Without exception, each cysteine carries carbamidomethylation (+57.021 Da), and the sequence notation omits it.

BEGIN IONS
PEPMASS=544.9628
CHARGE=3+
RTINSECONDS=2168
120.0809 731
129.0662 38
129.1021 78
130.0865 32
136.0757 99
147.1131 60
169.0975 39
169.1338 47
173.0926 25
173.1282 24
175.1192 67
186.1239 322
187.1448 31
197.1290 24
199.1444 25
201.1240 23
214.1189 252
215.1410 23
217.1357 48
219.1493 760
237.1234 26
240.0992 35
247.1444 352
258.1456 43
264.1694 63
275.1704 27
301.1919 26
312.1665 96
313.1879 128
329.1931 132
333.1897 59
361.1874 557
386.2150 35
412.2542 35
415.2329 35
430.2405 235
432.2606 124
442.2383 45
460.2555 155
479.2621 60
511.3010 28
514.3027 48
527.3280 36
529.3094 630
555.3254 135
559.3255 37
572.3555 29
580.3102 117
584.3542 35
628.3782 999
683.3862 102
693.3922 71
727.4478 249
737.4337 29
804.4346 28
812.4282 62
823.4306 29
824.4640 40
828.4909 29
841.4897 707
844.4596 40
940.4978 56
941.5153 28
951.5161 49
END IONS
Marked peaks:
* 147.1131 = y1
* 275.1704 = y2
* 479.2621 = y4
* 580.3102 = y5
* 693.3922 = y6
* 442.2383 = b4
* 555.3254 = b5
* 683.3862 = b6
* 812.4282 = b7
* 129.1021 = y1-H2O
* 130.0865 = y1-NH3
* 258.1456 = y2-NH3
* 804.4346 = y7-NH3
* 333.1897 = b6-H2O 2+
* 527.3280 = a5
* 120.0809 = immonium F
Plausible peptides:
1) IRDGLQEQLTGFQK, probability 99%
Chemical formula: C71H117N21O23 | Bond coverage: 9 of 13 | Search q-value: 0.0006 | Observed mass: 1631.867 Da | Residues the ladder does not order: I1-G4, G11-F12

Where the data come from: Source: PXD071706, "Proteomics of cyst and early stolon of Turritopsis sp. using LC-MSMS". Conditions of this sample: organism: Turritopsis sp; material: cyst; treatment: mechanical injury. The protease here was trypsin. Fragmentation was carried out by HCD, with LTQ Orbitrap as the instrument.